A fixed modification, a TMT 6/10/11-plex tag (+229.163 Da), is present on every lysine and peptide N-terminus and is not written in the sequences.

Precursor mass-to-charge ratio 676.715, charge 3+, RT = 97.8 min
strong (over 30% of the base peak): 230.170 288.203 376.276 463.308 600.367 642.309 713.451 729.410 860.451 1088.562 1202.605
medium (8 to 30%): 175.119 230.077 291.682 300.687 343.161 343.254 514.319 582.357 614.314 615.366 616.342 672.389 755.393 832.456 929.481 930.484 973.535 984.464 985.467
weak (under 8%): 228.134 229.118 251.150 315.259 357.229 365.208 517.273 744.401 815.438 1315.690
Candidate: IGNTGGMLDNILHSK
Chance of being right: 0.99
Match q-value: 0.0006
Measured neutral mass: 2027.123 Da
Order taken from the database: G2-N3
Peaks accounted for: 228.134 (int NI), 229.118 (int LD), 230.077 (int DN), 230.170 (intact tag), 251.150 (int LH), 291.682 (y3-H2O++), 300.687 (y3++), 315.259 (a1+), 343.161 (int LDN), 343.254 (b1+), 357.229 (y4++), 376.276 (y1+), 463.308 (y2+), 514.319 (b3+), 582.357 (y3-H2O+), 600.367 (y3+), 615.366 (b4+), 672.389 (b5+), 713.451 (y4+), 729.410 (b6+), 832.456 (a7+), 860.451 (b7+), 973.535 (b8+), 1088.562 (b9+), 1202.605 (b10+), 1315.690 (b11+)

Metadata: The biological source of the sample is Drosophila melanogaster. Recorded for this sample: run type: fraction series; strain: w1118; material: thorax (skeletal muscle), male; mixed conditions: age 1 week and 8 weeks; fraction: 7. Protease used: trypsin. Instrument: Orbitrap Fusion (fragmentation by HCD).